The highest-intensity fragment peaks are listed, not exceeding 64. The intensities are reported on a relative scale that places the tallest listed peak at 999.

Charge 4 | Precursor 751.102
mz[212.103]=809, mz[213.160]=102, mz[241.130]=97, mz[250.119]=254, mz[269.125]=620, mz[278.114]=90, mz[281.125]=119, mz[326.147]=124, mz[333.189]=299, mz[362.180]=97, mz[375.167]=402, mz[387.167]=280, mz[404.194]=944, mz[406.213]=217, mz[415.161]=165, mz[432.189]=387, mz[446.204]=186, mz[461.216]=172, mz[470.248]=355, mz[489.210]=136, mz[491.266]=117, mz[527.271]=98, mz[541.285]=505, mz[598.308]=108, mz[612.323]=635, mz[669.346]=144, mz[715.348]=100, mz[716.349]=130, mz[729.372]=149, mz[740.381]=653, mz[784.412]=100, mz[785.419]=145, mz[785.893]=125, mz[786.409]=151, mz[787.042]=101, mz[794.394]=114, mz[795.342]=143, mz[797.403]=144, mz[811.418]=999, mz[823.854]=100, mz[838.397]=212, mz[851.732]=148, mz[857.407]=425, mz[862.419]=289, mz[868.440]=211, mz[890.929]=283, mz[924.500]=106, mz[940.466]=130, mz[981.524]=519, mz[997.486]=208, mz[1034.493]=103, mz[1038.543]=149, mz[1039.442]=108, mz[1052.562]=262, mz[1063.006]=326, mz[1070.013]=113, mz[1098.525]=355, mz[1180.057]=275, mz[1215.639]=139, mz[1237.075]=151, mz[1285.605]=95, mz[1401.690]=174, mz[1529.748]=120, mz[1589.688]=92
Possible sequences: {"GPNYPNYAMNVGH(+57.02)QGEYAGIAQAAHSAR": 0.70}
Precursor neutral mass: 3000.379 Da
Explained peaks: 212.103 (int. PN), 241.130 (a3), 250.119 (int. NY-CO), 269.125 (b3), 278.114 (int. NY), 333.189 (y3), 362.180 (y7-NH3 2+), 375.167 (int. PNY), 404.194 (a4), 406.213 (y8 2+), 415.161 (b4-NH3), 432.189 (b4), 446.204 (int. PNYA), 470.248 (y4), 489.210 (int. NYPN), 491.266 (y10 2+), 541.285 (y5), 612.323 (y6), 740.381 (y7), 787.042 (y22 3+), 794.394 (y8-NH3), 811.418 (y8), 857.407 (y24 3+), 862.419 (y16 2+), 890.929 (y17 2+), 924.500 (y9), 940.466 (y18 2+), 981.524 (y10), 997.486 (y19 2+), 1039.442 (b19 2+), 1052.562 (y11), 1063.006 (y20 2+), 1098.525 (y21 2+), 1180.057 (y22 2+), 1237.075 (y23 2+), 1285.605 (y24 2+), 1401.690 (y14), 1529.748 (y15)

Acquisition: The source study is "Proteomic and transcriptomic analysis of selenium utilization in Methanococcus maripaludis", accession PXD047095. Origin (species): Methanococcus maripaludis. Experimental condition: strain: JJ (DSM 2067); genome: CP026606; material: cells; medium: McSe medium. Digestion protease: trypsin. Instrument and fragmentation method: Q Exactive, HCD.